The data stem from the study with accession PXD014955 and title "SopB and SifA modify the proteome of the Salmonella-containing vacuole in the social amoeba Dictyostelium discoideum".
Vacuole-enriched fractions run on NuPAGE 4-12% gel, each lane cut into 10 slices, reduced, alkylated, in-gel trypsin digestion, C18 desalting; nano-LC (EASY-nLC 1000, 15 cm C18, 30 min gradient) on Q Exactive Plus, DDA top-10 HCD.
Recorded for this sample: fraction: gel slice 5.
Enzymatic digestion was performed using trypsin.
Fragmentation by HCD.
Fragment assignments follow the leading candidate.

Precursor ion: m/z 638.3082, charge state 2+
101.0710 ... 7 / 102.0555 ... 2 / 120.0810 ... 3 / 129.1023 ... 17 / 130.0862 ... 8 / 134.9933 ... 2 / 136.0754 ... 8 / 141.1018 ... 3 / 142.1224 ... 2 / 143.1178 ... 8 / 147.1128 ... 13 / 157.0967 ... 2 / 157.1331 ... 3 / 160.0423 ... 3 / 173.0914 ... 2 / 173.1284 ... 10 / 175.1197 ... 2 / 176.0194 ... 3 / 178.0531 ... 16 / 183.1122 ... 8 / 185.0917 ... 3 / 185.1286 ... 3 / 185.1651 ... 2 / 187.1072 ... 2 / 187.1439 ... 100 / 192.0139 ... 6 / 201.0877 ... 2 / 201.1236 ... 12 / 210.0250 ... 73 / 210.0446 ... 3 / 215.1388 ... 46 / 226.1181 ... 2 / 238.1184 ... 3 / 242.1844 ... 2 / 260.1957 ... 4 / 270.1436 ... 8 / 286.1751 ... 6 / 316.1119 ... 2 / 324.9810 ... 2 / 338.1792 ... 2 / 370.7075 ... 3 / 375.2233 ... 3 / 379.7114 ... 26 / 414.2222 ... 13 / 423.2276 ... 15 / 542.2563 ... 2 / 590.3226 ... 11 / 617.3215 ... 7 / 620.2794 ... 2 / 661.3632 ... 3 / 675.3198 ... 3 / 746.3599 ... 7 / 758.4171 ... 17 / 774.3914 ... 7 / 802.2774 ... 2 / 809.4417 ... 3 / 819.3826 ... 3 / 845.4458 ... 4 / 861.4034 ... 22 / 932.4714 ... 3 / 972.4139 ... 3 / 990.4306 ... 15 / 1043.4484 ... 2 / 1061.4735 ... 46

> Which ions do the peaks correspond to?
y1 +K: 147.1128
y2 +L: 260.1957
y3 +D: 375.2233
y5 +NQ: 617.3215
y6 +E: 746.3599
y7 +D: 861.4034
y8 +E: 990.4306
y9 +A: 1061.4735
b2 +TL: 215.1388
b3 +A: 286.1751
y1-H2O: 129.1023
y1-NH3: 130.0862
y2-H2O: 242.1844
y8-H2O: 972.4139
y9-H2O: 1043.4484
a2: 187.1439
int(LA-CO): 157.1331
int(AE-CO): 173.0914
int(LA): 185.1286
int(AE): 201.0877
int(AED): 316.1119
imm Q: 101.0710
imm E: 102.0555

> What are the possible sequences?
- TLAEDENQDLK	very strong

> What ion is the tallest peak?
Peak at m/z 187.1439, assigned a2: the first 2 residues (TL), charge 1+, minus CO.

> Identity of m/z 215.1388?
m/z 215.1388: b2, the first 2 residues (TL), charge 1+.

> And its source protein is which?
26S proteasome non-ATPase regulatory subunit 12 (psmD12, Q54UJ0, Dictyostelium discoideum), residues 214 to 224.

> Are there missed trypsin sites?
The peptide contains none.